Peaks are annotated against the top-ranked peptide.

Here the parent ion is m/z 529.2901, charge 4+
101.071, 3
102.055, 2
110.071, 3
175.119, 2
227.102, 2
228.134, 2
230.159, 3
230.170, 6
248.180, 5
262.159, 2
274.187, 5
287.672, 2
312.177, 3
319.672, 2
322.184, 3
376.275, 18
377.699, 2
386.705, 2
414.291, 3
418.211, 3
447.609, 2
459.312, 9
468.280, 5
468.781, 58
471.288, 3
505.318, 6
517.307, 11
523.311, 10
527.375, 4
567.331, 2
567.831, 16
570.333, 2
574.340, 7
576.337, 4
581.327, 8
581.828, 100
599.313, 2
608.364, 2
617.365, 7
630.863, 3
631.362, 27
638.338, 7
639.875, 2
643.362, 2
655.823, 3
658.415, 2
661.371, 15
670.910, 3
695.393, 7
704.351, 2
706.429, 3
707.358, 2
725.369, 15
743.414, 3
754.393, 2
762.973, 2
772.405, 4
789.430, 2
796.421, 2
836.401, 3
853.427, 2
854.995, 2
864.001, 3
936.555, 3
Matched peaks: y1 +K(+229.16) at 376.275; y2 +M(+15.99) at 523.311; y2^2 at 262.159; y3 +D at 638.338; y3^2 at 319.672; y4 +S at 725.369; y5 +Q at 853.427; b4 at 936.555; b4^2 at 468.781; b5^2 +P at 517.307; b6^2 +E at 581.828; b7^2 +V at 631.362; b8^2 +Q at 695.393; b10^2 +SD at 796.421; y2-64 at 459.312; y2-64^2 at 230.159; y3-64 at 574.340; y3-64^2 at 287.672; y4-64 at 661.371; y4-18 at 707.358; y5-64 at 789.430; y5-17 at 836.401; y5-18^2 at 418.211; internal PE at 227.102; internal VQ at 228.134; immonium Q at 101.071; immonium E at 102.055; tag ion at 230.170
Peptide candidates:
* (+229.16)-K(+229.16)FSDPEVQSDM(+15.99)K(+229.16) (confidence 0.99)
Modified residues: a TMT 6/10/11-plex tag on the N-terminus, a TMT 6/10/11-plex tag on K1, oxidation on M11 and a TMT 6/10/11-plex tag on K12
Mass error: -1.0 ppm
Share of listed intensity explained: 72%
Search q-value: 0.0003
Protein's organism: Chaetomium thermophilum
Residues whose order the peaks leave open: K1-D4

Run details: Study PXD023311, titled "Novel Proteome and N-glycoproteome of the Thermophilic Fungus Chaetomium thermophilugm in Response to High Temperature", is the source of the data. organism=Thermochaetoides thermophila. Experimental condition: strain: CGMCC 3.17990; material: mycelium; medium: CCM medium; time: 3 days growth; temperature: 30, 50 and 55 °C mixed in one TMT set; fraction: 13. The protease used was trypsin. Spectra from Q Exactive Plus, fragmentation method HCD.